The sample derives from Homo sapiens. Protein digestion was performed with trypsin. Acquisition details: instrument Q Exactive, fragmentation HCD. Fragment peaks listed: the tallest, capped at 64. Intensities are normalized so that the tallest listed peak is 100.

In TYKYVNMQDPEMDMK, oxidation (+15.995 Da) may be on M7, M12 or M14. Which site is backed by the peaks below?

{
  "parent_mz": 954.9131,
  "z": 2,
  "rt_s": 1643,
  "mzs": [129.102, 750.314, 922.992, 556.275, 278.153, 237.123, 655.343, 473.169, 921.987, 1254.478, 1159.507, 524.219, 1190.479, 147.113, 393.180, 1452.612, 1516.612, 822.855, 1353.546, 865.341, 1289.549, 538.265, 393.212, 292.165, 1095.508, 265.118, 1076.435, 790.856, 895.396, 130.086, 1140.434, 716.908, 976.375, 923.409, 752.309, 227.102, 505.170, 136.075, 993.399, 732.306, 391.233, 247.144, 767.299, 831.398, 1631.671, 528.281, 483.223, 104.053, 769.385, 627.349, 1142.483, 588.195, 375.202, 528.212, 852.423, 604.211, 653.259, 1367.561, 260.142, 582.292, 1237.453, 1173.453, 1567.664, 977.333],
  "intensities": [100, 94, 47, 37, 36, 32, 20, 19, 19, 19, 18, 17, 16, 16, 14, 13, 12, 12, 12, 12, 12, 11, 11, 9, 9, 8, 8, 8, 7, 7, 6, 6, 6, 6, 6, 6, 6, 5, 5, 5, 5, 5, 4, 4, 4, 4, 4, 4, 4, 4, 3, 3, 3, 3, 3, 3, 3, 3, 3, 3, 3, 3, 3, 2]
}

The modification is assigned to M7: TYKYVNM(+15.99)QDPEMDMK. With the modification on M7 there is a fit to y4 at 524.219, y7 at 865.341 and b9 at 1159.507; with it on M12 there is not. For y2 at 278.153, y6 at 750.314 and b9 at 1159.507, M7 gives a match and placement on M14 gives none.

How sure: 99%
Assignments:
104.053 → imm. M
129.102 → y1-H2O
130.086 → y1-NH3
136.075 → imm. Y
147.113 → y1
227.102 → PE internal
237.123 → a2
260.142 → y2-H2O
265.118 → b2
278.153 → y2
292.165 → YK internal
375.202 → b3-H2O
391.233 → KYV internal
393.180 → y3
393.212 → b3
473.169 → DPEM internal
505.170 → NM(+15.99)QD internal
524.219 → y4
528.281 → a4
538.265 → b4-H2O
556.275 → b4
604.211 → PEMDM internal
627.349 → a5
653.259 → y5
655.343 → b5
732.306 → y6-H2O
750.314 → y6
769.385 → b6
790.856 → y13-CH4SO 2+
822.855 → y13 2+
852.423 → b7-CH4SO
865.341 → y7
976.375 → y8-NH3
993.399 → y8
1076.435 → y9-CH4SO
1095.508 → b9-CH4SO
1140.434 → y9
1142.483 → b9-NH3
1159.507 → b9
1190.479 → y10-CH4SO
1237.453 → y10-NH3
1254.478 → y10
1289.549 → y11-CH4SO
1353.546 → y11
1452.612 → y12-CH4SO
1516.612 → y12
1567.664 → b13-CH4SO
1631.671 → b13